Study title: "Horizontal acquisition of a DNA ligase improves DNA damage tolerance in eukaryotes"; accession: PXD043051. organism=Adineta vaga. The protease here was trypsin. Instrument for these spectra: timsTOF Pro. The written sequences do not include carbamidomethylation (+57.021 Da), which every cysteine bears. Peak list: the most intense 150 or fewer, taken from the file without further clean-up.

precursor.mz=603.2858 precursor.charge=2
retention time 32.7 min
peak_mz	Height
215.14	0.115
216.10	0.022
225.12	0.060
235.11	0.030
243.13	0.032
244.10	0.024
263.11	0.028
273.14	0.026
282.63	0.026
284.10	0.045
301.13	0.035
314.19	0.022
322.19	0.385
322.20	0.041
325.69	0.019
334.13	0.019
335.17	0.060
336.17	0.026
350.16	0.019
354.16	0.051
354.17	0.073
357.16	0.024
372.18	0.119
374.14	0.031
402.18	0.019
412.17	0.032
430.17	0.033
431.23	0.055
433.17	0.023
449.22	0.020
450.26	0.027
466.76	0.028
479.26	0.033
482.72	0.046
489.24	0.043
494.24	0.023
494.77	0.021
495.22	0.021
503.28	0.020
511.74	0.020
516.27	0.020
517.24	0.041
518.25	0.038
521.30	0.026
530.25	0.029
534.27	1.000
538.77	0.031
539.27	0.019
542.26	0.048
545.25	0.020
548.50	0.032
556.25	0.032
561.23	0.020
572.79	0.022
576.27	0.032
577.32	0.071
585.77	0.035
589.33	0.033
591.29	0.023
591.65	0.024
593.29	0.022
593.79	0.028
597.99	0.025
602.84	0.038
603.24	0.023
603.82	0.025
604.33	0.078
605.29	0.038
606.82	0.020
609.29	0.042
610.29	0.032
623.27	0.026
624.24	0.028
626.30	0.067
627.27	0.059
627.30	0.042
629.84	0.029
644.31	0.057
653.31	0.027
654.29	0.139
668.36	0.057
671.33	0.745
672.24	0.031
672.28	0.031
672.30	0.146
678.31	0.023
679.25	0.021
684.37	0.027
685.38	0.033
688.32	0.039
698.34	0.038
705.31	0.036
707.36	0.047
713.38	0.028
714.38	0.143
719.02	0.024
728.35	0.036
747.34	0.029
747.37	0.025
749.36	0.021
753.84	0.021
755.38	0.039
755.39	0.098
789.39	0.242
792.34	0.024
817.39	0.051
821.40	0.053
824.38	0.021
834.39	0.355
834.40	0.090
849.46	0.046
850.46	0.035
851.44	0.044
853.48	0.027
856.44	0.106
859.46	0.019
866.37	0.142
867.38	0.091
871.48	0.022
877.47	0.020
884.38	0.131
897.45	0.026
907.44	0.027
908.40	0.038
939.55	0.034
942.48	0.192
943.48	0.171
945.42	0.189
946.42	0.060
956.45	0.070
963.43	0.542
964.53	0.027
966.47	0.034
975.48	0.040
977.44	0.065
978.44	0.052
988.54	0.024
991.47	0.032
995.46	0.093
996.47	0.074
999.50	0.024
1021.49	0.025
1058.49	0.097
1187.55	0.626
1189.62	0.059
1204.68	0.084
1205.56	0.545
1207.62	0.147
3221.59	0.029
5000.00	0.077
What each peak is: 215.14 a2; 225.12 b2-H2O; 243.13 b2; 273.14 int(YH-CO); 301.13 int(YH); 322.19 y2; 336.17 y5 2+; 354.17 b3-H2O; 372.18 b3; 430.17 int(EYH); 517.24 y4-NH3; 530.25 y8-NH3 2+; 534.27 y4; 538.77 y8 2+; 539.27 y8 2+ 13C; 644.31 a5; 653.31 y5-H2O; 654.29 b5-H2O; 671.33 y5; 672.30 b5; 834.39 y6; 866.37 b7-H2O; 867.38 b7-H2O 13C; 884.38 b7; 945.42 y7-H2O; 946.42 y7-H2O 13C; 963.43 y7; 1205.56 prec
Top hit: EIEYHPDFR
Confidence in the match: very strong
Modifications: none
Molecular formula: C55H76N14O17
Theoretical neutral mass: 1204.5513 Da
Precursor mass error: +4.8 ppm
Explained intensity: 47%
Bond coverage: 6 of 8
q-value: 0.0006
Observed mass: 1204.557 Da
Residues whose order the peaks leave open: P6-D7, F8-R9